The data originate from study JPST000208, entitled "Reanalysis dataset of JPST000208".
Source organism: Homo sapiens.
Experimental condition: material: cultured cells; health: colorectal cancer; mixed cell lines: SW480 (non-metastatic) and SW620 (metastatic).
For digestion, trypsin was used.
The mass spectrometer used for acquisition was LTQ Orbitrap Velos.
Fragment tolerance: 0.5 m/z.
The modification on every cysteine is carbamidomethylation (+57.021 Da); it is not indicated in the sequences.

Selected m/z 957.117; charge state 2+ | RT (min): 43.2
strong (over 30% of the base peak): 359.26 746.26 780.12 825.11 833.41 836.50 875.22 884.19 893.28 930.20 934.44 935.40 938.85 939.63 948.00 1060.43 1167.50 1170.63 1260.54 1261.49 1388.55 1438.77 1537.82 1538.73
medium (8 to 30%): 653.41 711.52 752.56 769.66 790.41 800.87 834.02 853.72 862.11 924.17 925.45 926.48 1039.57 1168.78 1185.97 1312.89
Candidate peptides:
1. IKLGLKSLVSKGTLVQTK | favoured, 65%
2. IKLGIKSLVSKGTLVQTK | outside chance, 35%
The sequence fits with Ile and with Leu.
Annotated peaks (top candidate):
mz,ion
653.41,b6
746.26,y7
769.66,b15++
780.12,y15++
833.41,b16++
836.50,y16++
934.44,b9-H2O
948.00,parent-H2O++
1039.57,b10
1060.43,y10
1167.50,b11
1260.54,y12
1261.49,y12 M+1
1388.55,y13
1438.77,b14
1537.82,b15
1538.73,b15 M+1